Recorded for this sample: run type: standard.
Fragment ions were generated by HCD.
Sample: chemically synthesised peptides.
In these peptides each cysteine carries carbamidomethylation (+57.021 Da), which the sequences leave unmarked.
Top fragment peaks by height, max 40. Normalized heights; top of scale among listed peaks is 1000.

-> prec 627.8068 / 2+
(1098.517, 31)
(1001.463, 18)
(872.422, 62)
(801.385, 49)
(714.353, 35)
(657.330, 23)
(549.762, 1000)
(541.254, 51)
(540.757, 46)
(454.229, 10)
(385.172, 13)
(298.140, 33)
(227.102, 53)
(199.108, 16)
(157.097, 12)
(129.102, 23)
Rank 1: GVPEASGPQNNGK
Certainty: secure, 99%
Modifications: none | Chemical formula: C51H83N17O20 | Theoretical neutral mass: 1253.6000 Da | Explained intensity: 100% | Bond coverage: 6 of 12 | Precursor neutral mass: 1253.599 Da
Peaks accounted for: 657.330: y6, 714.353: y7, 801.385: y8, 872.422: y9, 1001.463: y10, 1098.517: y11, 549.762: y11^2+, 157.097: b2, 454.229: b5, 540.757: y11-H2O^2+, 129.102: a2, 199.108: internal PE-CO, 227.102: internal PE, 298.140: internal PEA, 385.172: internal PEAS, 541.254: y11-H2O^2+ iso1